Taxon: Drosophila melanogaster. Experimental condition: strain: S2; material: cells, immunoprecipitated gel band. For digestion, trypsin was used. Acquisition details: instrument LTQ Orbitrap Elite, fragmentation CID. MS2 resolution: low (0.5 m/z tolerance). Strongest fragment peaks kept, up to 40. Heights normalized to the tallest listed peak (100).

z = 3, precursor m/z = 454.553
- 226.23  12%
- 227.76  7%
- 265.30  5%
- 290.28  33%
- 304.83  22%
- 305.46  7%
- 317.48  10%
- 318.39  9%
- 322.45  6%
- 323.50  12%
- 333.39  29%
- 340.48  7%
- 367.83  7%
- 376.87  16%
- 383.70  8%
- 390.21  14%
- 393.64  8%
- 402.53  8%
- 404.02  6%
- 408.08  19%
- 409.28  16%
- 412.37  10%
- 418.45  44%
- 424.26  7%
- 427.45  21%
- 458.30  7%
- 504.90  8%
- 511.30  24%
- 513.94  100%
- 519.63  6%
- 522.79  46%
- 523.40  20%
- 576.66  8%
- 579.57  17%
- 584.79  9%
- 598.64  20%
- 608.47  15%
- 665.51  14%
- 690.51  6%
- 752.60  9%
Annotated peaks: y4++ 227.76; a2 290.28; y6++ 304.83; y3 317.48; y7++ 333.39; y8-H2O++ 367.83; y8++ 376.87; y9++ 458.30; y5 511.30; y10-H2O++ 513.94; y10++ 522.79; y11++ 579.57; y6 or b11++ 608.47; y7 665.51; y8 752.60
Assignment: [Carbamidomethyl]-M[Oxidation]LEYSGPGHGIK
Estimated probability: 0.85
PTMs: carbamidomethylation on the N-terminus and oxidation on M1
Formula: C59H92N16O19S
Bond coverage: 9 of 11
Measured neutral mass: 1360.637 Da